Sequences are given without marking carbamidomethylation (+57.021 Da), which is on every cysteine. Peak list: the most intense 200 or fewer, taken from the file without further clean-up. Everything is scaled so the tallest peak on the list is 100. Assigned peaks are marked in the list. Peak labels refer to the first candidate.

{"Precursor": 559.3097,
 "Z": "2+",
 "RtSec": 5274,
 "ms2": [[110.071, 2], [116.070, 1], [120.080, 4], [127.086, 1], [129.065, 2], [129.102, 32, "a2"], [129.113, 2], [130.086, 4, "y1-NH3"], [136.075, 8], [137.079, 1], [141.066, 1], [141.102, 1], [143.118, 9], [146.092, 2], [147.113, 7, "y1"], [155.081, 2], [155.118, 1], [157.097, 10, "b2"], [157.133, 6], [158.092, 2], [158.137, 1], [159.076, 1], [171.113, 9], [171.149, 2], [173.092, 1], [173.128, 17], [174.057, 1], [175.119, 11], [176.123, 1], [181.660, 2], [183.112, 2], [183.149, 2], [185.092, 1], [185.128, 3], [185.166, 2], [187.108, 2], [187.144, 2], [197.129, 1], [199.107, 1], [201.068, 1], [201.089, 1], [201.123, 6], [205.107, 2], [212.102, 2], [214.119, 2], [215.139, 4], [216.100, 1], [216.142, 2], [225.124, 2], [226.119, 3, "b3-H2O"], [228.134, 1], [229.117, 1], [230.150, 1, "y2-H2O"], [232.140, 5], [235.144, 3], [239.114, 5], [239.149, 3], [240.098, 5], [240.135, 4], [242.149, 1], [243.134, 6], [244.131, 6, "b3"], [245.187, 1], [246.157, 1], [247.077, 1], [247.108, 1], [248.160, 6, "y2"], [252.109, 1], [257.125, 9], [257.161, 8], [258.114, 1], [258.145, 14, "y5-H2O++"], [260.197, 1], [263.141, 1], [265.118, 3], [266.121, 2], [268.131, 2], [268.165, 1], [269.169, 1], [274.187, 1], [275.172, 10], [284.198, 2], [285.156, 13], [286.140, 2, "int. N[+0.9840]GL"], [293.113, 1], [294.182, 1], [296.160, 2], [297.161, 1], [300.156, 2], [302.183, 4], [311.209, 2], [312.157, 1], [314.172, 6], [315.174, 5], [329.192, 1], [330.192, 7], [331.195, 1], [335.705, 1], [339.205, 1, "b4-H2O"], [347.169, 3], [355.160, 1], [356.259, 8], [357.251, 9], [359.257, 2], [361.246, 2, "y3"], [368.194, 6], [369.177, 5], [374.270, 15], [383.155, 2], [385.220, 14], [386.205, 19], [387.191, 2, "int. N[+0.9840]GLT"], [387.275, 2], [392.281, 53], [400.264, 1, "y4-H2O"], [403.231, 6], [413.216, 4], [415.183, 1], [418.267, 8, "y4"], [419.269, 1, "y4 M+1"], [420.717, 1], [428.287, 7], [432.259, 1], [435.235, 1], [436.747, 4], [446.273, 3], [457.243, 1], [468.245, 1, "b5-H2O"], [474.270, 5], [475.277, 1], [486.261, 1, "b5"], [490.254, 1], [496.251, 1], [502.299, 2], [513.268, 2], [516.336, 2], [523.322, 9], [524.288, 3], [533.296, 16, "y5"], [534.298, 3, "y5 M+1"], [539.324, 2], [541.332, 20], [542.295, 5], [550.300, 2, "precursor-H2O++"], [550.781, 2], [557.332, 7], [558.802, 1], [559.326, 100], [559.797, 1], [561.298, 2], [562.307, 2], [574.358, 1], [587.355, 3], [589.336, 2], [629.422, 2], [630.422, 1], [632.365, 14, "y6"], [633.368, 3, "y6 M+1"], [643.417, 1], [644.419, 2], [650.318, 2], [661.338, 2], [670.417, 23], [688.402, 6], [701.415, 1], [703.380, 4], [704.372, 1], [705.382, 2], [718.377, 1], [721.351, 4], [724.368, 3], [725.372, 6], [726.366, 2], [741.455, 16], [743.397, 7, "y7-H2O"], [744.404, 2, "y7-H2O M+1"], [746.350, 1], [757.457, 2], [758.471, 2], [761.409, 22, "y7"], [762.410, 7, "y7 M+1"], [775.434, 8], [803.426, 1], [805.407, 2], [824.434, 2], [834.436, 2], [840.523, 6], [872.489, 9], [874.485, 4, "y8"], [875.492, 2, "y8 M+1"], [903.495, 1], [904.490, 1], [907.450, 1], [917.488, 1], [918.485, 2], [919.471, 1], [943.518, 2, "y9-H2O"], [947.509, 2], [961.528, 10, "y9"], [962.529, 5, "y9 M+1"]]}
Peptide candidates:
1. GVSIEVN[+0.9840]GLTK: 99%
Explained intensity: 22%
Cleavages seen: 9 of 10
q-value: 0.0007
Organism: Mycobacterium tuberculosis

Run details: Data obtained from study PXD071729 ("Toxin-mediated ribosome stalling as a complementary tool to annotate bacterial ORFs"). Organism of origin: Mycobacterium tuberculosis H37Rv. Proteolytic enzyme: trypsin. Instrument used: Orbitrap Eclipse.